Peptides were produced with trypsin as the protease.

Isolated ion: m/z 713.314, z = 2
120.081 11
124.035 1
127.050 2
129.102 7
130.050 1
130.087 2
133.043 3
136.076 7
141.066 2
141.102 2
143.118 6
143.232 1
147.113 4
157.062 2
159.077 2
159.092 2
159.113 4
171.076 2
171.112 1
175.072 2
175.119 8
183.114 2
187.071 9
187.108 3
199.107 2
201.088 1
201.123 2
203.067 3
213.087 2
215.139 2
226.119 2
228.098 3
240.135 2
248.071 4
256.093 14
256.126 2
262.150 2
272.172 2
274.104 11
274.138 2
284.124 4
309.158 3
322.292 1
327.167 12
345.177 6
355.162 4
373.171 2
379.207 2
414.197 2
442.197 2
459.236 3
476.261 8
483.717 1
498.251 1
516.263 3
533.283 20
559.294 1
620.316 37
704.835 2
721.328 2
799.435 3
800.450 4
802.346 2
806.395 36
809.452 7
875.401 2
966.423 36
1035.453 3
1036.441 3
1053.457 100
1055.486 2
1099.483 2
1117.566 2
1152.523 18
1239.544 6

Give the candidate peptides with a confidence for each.
AN[+0.9840]SVSC[+57.0215]WSGPGFR
Probability: 0.98

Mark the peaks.
120.081 -> immonium F | 133.043 -> immonium C(cam) | 159.077 -> a2+ | 159.092 -> immonium W | 159.113 -> int. SV-CO | 175.072 -> int. N[+0.9840]S-CO | 175.119 -> y1+ | 187.071 -> b2+ | 187.108 -> int. SV | 203.067 -> int. N[+0.9840]S | 248.071 -> int. SC[+57.0215] | 256.093 -> b3-H2O+ | 274.104 -> b3+ | 274.138 -> int. SVS | 345.177 -> a4+ | 355.162 -> b4-H2O+ | 373.171 -> b4+ | 379.207 -> y3+ | 442.197 -> b5-H2O+ | 459.236 -> y4-NH3+ | 476.261 -> y4+ | 483.717 -> y8++ | 516.263 -> y5-NH3+ | 533.283 -> y5+ | 620.316 -> y6+ | 806.395 -> y7+ | 966.423 -> y8+ | 1035.453 -> y9-H2O+ | 1036.441 -> y9-NH3+ | 1053.457 -> y9+ | 1152.523 -> y10+ | 1239.544 -> y11+

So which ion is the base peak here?
The ion y9+ accounts for m/z 1053.457: the last 9 residues (SCWSGPGFR), charge 1+.